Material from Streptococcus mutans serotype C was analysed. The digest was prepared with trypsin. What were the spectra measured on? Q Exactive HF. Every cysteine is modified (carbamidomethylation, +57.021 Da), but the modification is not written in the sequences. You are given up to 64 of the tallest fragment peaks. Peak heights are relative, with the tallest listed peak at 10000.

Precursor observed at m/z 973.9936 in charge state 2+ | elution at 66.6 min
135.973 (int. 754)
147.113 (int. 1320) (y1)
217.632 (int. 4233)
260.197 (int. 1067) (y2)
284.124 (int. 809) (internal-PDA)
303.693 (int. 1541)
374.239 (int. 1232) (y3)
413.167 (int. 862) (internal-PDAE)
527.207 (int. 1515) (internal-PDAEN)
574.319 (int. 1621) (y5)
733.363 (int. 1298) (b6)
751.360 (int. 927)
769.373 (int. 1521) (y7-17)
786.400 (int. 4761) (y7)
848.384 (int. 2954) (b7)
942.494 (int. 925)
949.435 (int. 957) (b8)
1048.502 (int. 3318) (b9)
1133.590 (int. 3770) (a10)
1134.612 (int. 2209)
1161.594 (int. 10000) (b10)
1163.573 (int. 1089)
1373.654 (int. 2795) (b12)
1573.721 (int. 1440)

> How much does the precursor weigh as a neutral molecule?
1945.973 Da. Working: subtract the proton mass 1.00728 from the m/z, then multiply by 2.

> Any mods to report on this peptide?
The answer is no.

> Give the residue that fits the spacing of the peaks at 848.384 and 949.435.
A residue mass of 101.048, that of threonine (T), matches the observed gap of 101.051.

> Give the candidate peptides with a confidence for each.
RYANLDDTVIPDAENLK, 99%

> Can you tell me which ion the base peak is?
Ion: b10. m/z: 1161.594. Corresponds to the first 10 residues (RYANLDDTVI), charge 1+.

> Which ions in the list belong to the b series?
b6, b7, b8, b9, b10 and b12.